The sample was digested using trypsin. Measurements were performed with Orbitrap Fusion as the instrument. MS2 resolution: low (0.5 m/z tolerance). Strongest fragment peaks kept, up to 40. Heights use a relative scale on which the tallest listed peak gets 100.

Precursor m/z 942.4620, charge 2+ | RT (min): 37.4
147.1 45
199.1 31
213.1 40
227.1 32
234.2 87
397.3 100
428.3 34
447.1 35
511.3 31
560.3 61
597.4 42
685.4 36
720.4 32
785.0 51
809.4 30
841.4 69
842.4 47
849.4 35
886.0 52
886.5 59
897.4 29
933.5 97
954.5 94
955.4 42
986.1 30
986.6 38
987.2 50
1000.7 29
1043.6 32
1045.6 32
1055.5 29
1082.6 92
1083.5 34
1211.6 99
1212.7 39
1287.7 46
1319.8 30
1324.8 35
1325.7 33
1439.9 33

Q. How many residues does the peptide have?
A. 16 residues.

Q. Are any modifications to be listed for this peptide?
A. The answer is no.

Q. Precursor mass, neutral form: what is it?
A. The calculation (m/z − 1.00728) × 2 returns 1882.909 Da.

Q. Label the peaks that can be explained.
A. 147.1 [y1] | 234.2 [y2] | 397.3 [y3] | 597.4 [y5] | 841.4 [y7] | 954.5 [y8] | 1082.6 [y9] | 1211.6 [y10] | 1324.8 [y11] | 1439.9 [y12] | 720.4 [y12++] | 785.0 [y13++] | 886.0 [y15++] | 560.3 [b5] | 1043.6 [b9] | 1287.7 [b11] | 933.5 [precursor-H2O++] | 842.4 [y7 isotope] | 955.4 [y8 isotope] | 1083.5 [y9 isotope] | 1212.7 [y10 isotope] | 1325.7 [y11 isotope]

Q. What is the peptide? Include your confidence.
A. LSDEDIEKLEDSIYSK (0.99)

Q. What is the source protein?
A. Translation initiation factor 2 subunit alpha (Nmar_0077, A9A116), residues 116 to 131.